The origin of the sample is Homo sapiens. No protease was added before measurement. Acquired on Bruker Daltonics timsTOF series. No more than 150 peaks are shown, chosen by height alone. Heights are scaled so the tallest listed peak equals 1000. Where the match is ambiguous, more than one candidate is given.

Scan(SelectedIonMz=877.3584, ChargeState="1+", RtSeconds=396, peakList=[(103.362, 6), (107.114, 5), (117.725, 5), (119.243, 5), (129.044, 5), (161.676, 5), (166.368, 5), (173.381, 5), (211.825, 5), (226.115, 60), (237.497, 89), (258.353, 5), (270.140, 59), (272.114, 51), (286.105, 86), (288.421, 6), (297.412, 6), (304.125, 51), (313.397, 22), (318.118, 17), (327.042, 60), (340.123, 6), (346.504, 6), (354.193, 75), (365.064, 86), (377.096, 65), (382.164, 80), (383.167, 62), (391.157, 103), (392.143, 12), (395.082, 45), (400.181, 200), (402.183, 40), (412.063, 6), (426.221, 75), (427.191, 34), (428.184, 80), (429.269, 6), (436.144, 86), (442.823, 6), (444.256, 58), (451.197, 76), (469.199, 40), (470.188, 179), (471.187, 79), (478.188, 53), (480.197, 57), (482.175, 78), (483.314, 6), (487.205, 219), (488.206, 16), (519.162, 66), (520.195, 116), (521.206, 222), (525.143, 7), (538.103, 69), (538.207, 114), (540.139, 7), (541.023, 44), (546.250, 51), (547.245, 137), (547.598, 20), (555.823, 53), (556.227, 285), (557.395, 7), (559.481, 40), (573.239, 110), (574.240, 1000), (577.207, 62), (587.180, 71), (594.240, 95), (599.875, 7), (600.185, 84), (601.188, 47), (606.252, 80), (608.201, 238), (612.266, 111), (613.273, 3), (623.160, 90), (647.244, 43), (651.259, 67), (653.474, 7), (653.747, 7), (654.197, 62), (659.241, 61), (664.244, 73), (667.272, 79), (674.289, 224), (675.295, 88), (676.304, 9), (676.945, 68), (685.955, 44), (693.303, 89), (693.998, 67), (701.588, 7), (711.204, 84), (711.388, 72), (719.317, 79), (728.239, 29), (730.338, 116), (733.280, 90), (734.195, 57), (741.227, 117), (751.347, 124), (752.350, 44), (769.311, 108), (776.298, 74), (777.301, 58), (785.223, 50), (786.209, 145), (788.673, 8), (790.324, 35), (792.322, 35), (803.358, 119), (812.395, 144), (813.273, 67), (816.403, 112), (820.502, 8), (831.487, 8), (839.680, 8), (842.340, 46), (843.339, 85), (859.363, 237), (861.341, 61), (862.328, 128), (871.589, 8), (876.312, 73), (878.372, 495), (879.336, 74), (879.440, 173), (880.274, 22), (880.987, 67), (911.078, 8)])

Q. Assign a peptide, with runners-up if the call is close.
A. SPSQSSPGM
ID confidence: 99%

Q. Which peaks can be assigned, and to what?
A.
- 272.114: b3
- 304.125: y3
- 382.164: b4-H2O
- 391.157: y4
- 400.181: b4
- 469.199: b5-H2O
- 470.188: b5-NH3
- 471.187: b5-NH3 isotope
- 478.188: y5
- 487.205: b5
- 488.206: b5 isotope
- 546.250: a6
- 556.227: b6-H2O
- 574.240: b6
- 606.252: y6
- 693.303: y7
- 790.324: y8
- 859.363: precursor-H2O

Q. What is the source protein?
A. Nuclear receptor coactivator 2 (NCOA2, Q15596), residues 469 to 477.

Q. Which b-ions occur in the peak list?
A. b3, b4, b5 and b6.